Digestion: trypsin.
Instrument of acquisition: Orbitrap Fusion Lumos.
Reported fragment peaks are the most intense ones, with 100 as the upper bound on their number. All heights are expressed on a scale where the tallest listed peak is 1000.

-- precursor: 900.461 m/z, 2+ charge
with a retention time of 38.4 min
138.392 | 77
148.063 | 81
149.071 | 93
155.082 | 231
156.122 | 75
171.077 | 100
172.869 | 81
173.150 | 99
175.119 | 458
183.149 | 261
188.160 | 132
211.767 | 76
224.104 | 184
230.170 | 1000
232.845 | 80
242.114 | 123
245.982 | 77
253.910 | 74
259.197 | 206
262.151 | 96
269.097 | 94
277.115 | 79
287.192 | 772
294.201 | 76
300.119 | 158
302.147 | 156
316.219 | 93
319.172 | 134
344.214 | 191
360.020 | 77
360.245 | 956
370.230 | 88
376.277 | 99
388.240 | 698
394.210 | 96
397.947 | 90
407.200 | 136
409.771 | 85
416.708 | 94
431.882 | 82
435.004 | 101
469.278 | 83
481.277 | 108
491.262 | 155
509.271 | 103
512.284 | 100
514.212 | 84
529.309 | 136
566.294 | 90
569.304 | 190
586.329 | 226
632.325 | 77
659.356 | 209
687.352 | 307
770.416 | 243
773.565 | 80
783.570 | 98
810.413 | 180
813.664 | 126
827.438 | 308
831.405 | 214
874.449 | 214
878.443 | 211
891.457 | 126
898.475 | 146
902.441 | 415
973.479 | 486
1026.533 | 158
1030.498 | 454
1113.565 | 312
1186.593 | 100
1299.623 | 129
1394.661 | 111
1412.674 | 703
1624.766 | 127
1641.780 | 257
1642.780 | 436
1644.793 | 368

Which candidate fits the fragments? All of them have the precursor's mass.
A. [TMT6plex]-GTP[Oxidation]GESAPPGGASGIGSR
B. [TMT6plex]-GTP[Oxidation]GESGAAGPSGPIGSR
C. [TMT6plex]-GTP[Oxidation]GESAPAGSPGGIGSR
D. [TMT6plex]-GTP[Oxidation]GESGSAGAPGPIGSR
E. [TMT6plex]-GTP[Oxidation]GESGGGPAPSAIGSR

B; [TMT6plex]-GTP[Oxidation]GESGAAGPSGPIGSR. Matched b and y ions by option: 10 for A, 19 for B, 11 for C, 13 for D and 11 for E.

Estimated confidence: high
Interpreted peaks: 155.082 internal GP; 171.077 internal P[Oxidation]G; 175.119 y(1); 224.104 internal GPS-H2O; 230.170 cleaved tag; 242.114 internal GPS; 259.197 a(1); 262.151 y(2); 287.192 b(1); 300.119 internal P[Oxidation]GE; 302.147 y(3)-NH3; 319.172 y(3); 360.245 a(2); 370.230 b(2)-H2O; 388.240 b(2); 509.271 internal PSGPIG; 512.284 y(5)-NH3; 529.309 y(5); 569.304 y(6)-NH3; 586.329 y(6); 659.356 a(5); 687.352 b(5); 770.416 y(8); 810.413 y(9)-NH3; 827.438 y(9); 831.405 b(7); 874.449 a(8); 891.457 precursor-H2O++; 898.475 y(10); 902.441 b(8); 973.479 b(9); 1026.533 y(12); 1030.498 b(10); 1113.565 y(13); 1299.623 y(15); 1394.661 y(16)-H2O; 1412.674 y(16)